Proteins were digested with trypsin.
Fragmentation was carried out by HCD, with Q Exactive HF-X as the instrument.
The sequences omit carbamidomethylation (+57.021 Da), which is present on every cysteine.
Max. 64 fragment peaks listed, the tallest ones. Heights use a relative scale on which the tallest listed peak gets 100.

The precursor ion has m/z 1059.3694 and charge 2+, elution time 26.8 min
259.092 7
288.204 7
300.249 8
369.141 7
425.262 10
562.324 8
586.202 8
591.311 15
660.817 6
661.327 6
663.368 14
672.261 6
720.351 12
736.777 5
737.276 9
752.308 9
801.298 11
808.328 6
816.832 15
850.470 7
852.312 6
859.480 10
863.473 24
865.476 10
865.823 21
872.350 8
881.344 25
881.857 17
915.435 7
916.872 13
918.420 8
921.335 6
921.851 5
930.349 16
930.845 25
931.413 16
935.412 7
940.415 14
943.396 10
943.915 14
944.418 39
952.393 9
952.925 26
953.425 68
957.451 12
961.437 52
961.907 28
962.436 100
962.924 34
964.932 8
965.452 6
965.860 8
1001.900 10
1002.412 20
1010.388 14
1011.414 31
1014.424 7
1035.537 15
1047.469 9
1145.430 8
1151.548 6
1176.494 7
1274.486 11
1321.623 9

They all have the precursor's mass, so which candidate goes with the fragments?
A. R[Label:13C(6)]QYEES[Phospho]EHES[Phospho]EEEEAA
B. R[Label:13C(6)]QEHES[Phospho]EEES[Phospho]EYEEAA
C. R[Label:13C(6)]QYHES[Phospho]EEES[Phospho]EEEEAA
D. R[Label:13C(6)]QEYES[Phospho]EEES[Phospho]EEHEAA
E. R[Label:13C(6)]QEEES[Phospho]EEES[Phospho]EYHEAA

C, sequence R[Label:13C(6)]QYHES[Phospho]EEES[Phospho]EEEEAA.

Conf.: confident, 99%
Fragment annotation:
591.311 → b4+
720.351 → b5+
1145.430 → b8+
1274.486 → b9+
918.420 → b7-H3PO4+
1047.469 → b8-H3PO4+
1176.494 → b9-H3PO4+
672.261 → b10-H3PO4++
736.777 → b11-H3PO4++
801.298 → b12-H3PO4++
865.823 → b13-H3PO4++
930.349 → b14-H3PO4++
965.860 → b15-H3PO4++
1010.388 → parent-H3PO4++
737.276 → b11-H3PO4++ 13C
930.845 → b14-H3PO4++ 13C